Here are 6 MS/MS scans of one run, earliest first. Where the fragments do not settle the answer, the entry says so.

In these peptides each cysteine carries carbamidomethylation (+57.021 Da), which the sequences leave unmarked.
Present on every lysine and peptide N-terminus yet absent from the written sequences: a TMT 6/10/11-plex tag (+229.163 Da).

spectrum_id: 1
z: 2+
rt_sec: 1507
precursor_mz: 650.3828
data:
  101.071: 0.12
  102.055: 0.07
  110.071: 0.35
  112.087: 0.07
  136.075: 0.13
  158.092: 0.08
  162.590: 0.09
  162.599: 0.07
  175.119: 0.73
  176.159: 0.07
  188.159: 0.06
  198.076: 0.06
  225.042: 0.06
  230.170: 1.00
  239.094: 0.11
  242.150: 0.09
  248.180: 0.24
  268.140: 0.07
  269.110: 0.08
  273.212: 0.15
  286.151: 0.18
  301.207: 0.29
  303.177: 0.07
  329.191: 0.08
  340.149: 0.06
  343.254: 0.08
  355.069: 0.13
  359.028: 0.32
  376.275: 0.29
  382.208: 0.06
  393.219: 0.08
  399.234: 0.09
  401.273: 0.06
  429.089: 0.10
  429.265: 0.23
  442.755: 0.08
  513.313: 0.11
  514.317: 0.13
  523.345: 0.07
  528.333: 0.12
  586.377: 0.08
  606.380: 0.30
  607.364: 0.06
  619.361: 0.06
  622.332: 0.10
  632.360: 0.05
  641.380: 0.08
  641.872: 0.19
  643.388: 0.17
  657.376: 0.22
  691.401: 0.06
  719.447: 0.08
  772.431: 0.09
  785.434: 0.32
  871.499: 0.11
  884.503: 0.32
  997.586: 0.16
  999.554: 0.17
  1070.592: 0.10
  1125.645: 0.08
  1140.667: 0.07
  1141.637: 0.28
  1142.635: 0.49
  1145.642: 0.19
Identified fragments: -
Suggested sequence: unassigned

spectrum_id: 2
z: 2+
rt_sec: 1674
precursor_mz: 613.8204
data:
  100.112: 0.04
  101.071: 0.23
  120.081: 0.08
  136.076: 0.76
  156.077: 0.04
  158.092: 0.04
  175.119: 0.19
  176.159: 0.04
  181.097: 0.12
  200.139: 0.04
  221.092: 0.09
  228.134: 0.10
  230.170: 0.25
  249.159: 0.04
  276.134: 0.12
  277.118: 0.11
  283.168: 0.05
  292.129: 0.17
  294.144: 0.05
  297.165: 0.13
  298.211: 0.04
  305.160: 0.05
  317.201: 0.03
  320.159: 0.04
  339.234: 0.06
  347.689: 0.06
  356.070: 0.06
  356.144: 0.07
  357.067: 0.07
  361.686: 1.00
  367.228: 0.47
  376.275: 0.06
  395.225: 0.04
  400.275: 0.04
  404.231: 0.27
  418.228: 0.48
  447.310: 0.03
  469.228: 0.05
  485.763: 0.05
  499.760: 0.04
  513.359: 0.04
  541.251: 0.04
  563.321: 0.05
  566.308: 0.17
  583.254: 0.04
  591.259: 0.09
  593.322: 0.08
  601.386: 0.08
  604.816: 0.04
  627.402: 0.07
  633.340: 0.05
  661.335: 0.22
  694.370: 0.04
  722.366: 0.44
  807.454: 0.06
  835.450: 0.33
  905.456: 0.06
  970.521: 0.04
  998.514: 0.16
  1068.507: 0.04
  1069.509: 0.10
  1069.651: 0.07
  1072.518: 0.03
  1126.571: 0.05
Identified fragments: 120.081 Imm-F; 158.092 y1-NH3; 175.119 y1; 230.170 tag ion; 305.160 y2-NH3; 317.201 b1; 566.308 y4; 604.816 precursor-H2O++; 633.340 a5; 661.335 b5; 905.456 b7
Suggested sequence: SGTGEPFFR
Assignment confidence: 55%
Close rivals: none found

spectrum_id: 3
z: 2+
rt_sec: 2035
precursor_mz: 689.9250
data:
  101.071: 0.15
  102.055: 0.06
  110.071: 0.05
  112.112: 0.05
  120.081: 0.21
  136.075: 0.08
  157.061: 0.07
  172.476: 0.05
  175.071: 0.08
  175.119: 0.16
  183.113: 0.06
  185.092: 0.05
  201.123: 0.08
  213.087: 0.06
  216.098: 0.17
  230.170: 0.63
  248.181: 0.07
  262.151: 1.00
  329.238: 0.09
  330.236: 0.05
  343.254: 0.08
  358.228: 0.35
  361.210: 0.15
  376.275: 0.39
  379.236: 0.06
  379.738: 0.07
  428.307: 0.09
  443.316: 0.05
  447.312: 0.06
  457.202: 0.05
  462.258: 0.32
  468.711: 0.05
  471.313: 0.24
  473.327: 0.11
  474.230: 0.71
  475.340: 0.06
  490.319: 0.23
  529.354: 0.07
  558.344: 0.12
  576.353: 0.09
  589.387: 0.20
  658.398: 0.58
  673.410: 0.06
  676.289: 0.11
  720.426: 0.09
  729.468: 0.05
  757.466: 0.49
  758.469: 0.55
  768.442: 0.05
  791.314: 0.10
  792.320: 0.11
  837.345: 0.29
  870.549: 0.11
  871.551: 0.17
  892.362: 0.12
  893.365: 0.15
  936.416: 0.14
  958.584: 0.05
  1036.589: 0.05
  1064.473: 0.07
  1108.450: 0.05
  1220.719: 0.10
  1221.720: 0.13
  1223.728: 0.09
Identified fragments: 102.055 Imm-E; 120.081 Imm-F; 230.170 tag ion; 343.254 b1; 376.275 y1; 473.327 y2; 529.354 b3; 658.398 b4; 1036.589 y7
Suggested sequence: LVSEFTPK
Assignment confidence: 50%
Close rivals: none found
Looks chimeric with: VVTEVLSSQTDSDPDSR, charge 3, m/z 688.68; its peaks: 175.119 y1; 262.151 y2; 428.307 b2; 474.230 y4; 676.289 y6; 757.466 b5; 791.314 y7; 870.549 b6; 892.362 y8

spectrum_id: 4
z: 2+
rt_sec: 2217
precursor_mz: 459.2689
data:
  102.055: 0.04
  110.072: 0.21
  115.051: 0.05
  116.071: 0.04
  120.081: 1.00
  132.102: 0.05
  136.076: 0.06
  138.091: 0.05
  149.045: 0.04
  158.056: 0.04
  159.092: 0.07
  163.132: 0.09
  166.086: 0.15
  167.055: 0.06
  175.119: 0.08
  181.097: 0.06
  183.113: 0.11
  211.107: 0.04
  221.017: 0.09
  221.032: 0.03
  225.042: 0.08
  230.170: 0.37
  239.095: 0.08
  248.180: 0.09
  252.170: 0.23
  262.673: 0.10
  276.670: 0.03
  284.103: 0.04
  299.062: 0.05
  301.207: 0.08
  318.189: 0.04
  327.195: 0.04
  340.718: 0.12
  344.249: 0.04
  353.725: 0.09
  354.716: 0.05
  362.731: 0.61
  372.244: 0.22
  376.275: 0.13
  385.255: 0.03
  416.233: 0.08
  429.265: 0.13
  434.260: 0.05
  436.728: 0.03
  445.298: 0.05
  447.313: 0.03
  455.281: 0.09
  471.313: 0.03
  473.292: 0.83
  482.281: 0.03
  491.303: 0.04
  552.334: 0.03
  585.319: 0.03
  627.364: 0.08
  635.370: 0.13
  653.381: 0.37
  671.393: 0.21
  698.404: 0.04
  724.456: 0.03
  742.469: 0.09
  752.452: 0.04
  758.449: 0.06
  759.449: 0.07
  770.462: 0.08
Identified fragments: -
Suggested sequence: not identified

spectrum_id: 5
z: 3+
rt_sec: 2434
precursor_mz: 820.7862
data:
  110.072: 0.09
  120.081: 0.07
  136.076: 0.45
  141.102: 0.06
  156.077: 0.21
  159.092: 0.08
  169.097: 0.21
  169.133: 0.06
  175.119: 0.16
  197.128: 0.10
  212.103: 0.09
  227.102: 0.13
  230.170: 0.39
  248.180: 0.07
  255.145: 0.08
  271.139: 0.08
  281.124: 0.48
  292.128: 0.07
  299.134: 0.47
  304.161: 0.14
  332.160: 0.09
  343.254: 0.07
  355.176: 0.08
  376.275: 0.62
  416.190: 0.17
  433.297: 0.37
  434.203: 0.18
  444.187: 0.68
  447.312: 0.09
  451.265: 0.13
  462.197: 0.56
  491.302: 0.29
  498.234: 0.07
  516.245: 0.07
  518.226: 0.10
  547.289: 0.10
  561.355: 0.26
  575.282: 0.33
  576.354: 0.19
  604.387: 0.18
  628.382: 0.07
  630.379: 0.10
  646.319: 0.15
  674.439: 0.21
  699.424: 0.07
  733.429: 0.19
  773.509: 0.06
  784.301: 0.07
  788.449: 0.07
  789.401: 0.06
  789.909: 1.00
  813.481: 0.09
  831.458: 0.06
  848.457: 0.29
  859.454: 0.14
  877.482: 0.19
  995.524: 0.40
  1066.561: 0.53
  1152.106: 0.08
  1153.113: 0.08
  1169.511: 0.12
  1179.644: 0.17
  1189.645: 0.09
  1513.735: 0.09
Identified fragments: 175.119 y1; 230.170 tag ion; 304.161 y2; 343.254 b1; 630.379 b7++; 788.449 b5
Suggested sequence: IICATNKPLEQMVAEER
Assignment confidence: 50%
Close rivals: none found

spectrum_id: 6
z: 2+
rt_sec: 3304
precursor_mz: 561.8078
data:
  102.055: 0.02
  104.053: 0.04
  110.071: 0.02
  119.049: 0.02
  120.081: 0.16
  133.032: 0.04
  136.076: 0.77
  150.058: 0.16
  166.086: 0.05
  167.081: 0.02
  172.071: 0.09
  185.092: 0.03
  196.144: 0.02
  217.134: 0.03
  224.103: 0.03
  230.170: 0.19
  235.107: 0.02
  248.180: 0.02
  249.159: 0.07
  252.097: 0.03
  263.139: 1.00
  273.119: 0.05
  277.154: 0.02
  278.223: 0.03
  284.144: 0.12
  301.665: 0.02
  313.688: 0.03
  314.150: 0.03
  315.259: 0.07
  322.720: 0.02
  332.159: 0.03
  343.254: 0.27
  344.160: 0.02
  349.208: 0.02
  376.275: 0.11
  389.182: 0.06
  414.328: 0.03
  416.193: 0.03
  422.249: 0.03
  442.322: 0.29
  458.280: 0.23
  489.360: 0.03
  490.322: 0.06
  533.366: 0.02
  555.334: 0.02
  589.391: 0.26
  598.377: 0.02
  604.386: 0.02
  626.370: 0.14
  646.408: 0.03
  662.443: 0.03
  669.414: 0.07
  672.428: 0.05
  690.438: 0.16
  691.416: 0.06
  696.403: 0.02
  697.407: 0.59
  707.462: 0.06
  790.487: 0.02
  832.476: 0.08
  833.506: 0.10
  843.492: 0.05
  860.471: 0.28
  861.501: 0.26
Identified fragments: 104.053 Imm-M; 136.076 Imm-Y; 150.058 y1; 230.170 tag ion; 235.107 int. AY; 249.159 int. YL-CO; 263.139 y2; 277.154 int. YL; 315.259 a1; 343.254 b1; 458.280 b2; 555.334 b3; 598.377 a4; 626.370 b4; 669.414 a5; 697.407 b5; 832.476 a6; 860.471 b6
Suggested sequence: IDPAAYLM
Assignment confidence: 95%
Close rivals: none found
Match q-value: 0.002

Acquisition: The sample was obtained from Oceanidesulfovibrio marinus. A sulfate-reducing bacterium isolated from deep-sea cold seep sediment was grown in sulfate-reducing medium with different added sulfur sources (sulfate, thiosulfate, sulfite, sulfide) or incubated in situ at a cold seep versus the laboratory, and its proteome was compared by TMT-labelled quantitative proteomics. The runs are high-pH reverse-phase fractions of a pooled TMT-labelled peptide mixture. Cells lysed by sonication in 8 M urea; reduced, alkylated, trypsin digested; TMT labelled, pooled; high-pH reverse-phase fractionation; nanoLC-MS/MS on Q Exactive Plus, NSI positive mode, data-dependent acquisition. Sample conditions: run type: fraction series; strain: CS1; material: cells. The digestion used trypsin. The fragmentation method was HCD, and the measurements were made on Q Exactive Plus.